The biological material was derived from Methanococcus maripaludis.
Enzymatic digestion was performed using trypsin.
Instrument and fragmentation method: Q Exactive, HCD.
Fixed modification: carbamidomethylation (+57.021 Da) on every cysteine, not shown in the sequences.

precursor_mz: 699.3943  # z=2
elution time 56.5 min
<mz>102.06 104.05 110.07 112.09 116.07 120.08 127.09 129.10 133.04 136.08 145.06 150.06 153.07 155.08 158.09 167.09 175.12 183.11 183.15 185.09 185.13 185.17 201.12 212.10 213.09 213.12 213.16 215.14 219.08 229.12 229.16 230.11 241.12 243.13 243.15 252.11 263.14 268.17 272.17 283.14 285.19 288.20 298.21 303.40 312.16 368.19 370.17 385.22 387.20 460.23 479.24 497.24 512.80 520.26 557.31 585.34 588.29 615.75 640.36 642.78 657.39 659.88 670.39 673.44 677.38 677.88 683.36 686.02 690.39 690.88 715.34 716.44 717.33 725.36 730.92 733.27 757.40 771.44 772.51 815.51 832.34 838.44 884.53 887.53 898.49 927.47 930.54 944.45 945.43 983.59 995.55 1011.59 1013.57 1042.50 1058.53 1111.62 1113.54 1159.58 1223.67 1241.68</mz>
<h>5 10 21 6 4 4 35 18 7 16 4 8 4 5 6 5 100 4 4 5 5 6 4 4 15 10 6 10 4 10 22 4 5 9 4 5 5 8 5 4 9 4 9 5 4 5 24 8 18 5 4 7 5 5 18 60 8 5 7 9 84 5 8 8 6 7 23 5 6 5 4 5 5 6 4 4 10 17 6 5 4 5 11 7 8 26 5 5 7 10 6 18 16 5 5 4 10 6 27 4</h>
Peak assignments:
y1 175.12
y3 387.20
y5 557.31
y6 670.39
y7 771.44
y8 884.53
y9 1013.57
y10 2+ 585.34
b2 229.12
b3 385.22
b9 1011.59
b11 1223.67
y1-NH3 158.09
y3-NH3 370.17
y9-H2O 995.55
b3-NH3 368.19
b4-NH3 497.24
a2 201.12
a9 983.59
precursor-H2O 2+ 690.39
precursor-NH3 2+ 690.88
GIP internal 268.17
E immonium 102.06
R-NH3 immonium 112.09
Best candidate: LDREITIGIPDR
Probability: 0.75
Close rivals: LDRELTIGIPDR (confidence 0.20)
I/L variants: identical fragment masses.
Observed mass: 1396.774 Da